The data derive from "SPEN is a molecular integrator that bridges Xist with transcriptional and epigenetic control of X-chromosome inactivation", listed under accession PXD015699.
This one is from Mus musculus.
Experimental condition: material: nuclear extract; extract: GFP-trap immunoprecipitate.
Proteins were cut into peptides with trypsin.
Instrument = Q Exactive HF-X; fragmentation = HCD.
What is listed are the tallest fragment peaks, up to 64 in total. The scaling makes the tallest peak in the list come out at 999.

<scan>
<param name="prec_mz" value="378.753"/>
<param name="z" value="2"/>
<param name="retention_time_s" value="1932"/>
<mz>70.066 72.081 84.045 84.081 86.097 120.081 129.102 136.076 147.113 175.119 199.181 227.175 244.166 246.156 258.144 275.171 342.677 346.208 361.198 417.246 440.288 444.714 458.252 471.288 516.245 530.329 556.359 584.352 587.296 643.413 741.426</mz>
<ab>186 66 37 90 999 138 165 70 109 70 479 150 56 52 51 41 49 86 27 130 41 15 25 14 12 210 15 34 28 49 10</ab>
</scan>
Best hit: LLIAAQK
Certainty: 0.99
Next best: none
Mods: none
Chemical formula: C35H65N9O9
Precursor neutral mass: 755.491 Da
Order not shown by the fragments: none
Annotation: 84.05 [Imm-Q-NH3]; 84.08 [Imm-K-NH3]; 86.10 [Imm-L/I]; 129.10 [y1-H2O]; 147.11 [y1]; 199.18 [a2]; 227.18 [b2]; 258.14 [y2-NH3]; 275.17 [y2]; 346.21 [y3]; 417.25 [y4]; 530.33 [y5]; 643.41 [y6]